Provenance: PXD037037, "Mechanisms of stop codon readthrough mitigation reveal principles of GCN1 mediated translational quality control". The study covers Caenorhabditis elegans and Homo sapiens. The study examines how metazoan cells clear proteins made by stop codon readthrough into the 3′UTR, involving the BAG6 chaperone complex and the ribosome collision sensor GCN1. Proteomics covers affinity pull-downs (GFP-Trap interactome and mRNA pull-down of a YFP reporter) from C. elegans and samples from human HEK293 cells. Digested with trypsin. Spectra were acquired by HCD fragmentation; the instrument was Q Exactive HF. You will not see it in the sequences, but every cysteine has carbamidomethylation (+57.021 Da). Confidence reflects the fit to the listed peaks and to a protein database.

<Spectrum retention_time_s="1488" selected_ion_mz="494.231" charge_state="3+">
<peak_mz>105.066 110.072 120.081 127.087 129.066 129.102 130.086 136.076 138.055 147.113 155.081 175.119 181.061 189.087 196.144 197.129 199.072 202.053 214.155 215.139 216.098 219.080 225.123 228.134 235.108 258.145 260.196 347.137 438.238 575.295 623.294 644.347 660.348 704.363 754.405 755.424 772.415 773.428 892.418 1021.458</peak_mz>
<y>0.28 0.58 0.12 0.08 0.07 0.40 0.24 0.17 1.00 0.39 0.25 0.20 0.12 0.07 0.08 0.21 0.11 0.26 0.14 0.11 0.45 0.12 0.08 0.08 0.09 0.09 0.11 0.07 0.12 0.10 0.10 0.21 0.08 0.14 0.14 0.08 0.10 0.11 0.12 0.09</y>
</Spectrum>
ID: AM(ox)QLESTEHYQK (high)
Modified residues: oxidation on M2; Molecular formula: C62H97N17O23S; Theoretical neutral mass: 1479.6664 Da; Explained intensity: 39%; Backbone bonds with an ion: 7 of 11; Protein match: ER membrane protein complex subunit 2 (emc-2, O76630); Organism: Caenorhabditis elegans; Measured neutral mass: 1479.671 Da
Explained peaks: 110.072 imm H, 129.102 y1-H2O, 130.086 y1-NH3, 136.076 imm Y, 147.113 y1, 155.081 b2-CH4SO, 219.080 b2, 258.145 y2-NH3, 347.137 b3, 438.238 y3, 575.295 y4, 623.294 y10-NH3^2+, 892.418 y7, 1021.458 y8